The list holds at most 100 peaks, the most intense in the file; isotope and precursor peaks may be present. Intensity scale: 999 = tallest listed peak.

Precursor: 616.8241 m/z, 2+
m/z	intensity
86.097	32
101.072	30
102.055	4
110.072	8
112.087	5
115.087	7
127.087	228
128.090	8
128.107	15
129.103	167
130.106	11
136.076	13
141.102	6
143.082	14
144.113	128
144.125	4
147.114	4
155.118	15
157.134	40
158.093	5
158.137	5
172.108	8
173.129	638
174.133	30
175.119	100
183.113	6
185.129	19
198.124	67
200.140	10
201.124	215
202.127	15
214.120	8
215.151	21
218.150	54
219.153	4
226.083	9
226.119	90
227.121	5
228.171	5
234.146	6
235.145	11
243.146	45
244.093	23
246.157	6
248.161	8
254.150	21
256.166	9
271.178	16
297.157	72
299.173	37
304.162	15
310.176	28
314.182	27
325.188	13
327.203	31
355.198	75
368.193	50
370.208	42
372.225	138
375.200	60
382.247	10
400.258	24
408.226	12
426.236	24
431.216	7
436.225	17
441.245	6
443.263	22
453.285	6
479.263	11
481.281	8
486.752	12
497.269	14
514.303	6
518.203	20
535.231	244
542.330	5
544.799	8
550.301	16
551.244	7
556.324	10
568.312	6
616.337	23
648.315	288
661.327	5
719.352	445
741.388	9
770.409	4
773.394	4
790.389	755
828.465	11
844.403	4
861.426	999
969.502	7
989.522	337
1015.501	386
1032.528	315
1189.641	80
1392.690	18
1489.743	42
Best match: NHIVYYAGPAK 0.45
Measured neutral mass: 1231.634 Da
Peak labels:
mz,ion
861.426,b7
790.389,b6
1015.501,b9
201.124,y2-NH3
129.103,y1-H2O
372.225,y4
226.119,internal AGP
355.198,y4-NH3
297.157,internal AGPA
218.150,y2
86.097,immonium L/I
426.236,y5-NH3
443.263,y5
202.127,y2-NH3 13C
136.076,immonium Y
130.106,y1-H2O 13C
200.140,y2-H2O
110.072,immonium H
431.216,b7++
227.121,internal AGP 13C
844.403,b7-NH3
219.153,y2 13C
147.114,y1

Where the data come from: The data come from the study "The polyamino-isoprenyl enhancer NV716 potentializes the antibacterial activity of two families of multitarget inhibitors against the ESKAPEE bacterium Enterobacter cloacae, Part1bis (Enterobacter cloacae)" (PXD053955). Sample: Enterobacter cloacae. Sample details: strain: ATCC 23355; material: cell lysate; extract: streptavidin enrichment of click-labelled proteins. The protein sample was treated with trypsin for digestion. Recorded on Q Exactive Plus. The peak lists were processed by MaxQuant, which moves fragments of known charge to their 1+ m/z.